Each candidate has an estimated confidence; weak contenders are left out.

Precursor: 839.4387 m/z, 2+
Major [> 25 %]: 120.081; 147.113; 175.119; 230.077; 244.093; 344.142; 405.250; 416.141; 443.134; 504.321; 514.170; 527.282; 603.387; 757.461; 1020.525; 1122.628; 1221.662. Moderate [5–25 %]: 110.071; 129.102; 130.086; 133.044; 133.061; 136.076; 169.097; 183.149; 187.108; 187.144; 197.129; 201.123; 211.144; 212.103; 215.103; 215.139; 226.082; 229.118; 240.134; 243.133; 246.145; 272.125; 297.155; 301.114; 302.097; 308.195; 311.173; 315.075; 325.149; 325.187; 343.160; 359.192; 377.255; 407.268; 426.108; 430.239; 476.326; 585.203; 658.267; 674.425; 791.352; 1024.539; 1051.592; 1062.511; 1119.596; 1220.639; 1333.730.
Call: NDADLEPPPIVVATIN
Estimated confidence: fairly confident
Modified residues: none
Formula: C74H120N18O26
Precursor error: +0.4 ppm
Bond coverage: 7 of 15
Stretches of unproven order: N1-D2, L5-E6, P7-I10, V11-T14
Labelled peaks: 133.061 is y1, 229.118 is y2-NH3, 230.077 is b2, 246.145 is y2, 301.114 is b3, 416.141 is b4, 658.267 is b6, 1062.511 is b10

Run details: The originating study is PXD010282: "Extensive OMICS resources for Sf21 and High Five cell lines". Species listed for the study: Spodoptera frugiperda and Trichoplusia ni. Experimental condition: strain: Sf21; material: cells; extract: tryptic peptides, high pH reversed-phase prefractionated; method: MaxQuant Andromeda peak list, HCD FTMS. The digestion used trypsin. Peaks come from MaxQuant's processed lists, in which most multiply charged fragments are given as 1+.